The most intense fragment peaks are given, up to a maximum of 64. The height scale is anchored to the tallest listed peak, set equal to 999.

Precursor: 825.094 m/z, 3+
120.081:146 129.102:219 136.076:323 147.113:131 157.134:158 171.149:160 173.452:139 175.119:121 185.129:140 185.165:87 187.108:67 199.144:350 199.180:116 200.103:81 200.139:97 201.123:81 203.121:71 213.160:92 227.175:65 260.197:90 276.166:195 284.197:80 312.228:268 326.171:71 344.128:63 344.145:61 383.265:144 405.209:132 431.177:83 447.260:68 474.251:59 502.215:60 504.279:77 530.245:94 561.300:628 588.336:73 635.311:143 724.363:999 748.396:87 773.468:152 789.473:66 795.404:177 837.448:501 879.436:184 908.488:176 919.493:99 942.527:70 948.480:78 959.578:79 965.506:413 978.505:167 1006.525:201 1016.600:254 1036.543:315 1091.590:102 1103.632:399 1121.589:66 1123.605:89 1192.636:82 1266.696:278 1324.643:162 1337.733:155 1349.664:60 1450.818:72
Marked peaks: Imm-F (120.081); Imm-Y (136.076); LA-CO internal (157.134); y1 (175.119); LA internal (185.129); VI-CO internal (185.165); AQ internal (200.103); VI internal (213.160); y2 (276.166); VIV internal (312.228); y3 (405.209); DSDL internal (431.177); y8-H2O^2+ (474.251); y4 (504.279); y5 (561.300); y6 (724.363); b6 (795.404); y7 (837.448); b7 (908.488); y8-NH3 (948.480); y8 (965.506); y9 (1036.543); b11 (1324.643)
Best match: YKEQFVIVDSDLAQLYGVETR [confident, 99%]
Bonds covered: 12 of 20
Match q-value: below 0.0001
Taxon: Sulfurospirillum multivorans
Neutral mass: 2472.260 Da
Apparently also in the isolation window: VSLDDLSAM(ox)IAEGALK, 2+, precursor 824.93. Ions: y1 (147.113); b2 (187.108); y2 (260.197); b5 (530.245); y6 (588.336); y9 (919.493); y10 (1006.525); y13 (1349.664)

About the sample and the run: The study's record names Sulfurospirillum multivorans and Sulfurospirillum cavolei NBRC 109482. Digestion was done with trypsin. MS2 spectra: HCD, acquired on Orbitrap Fusion.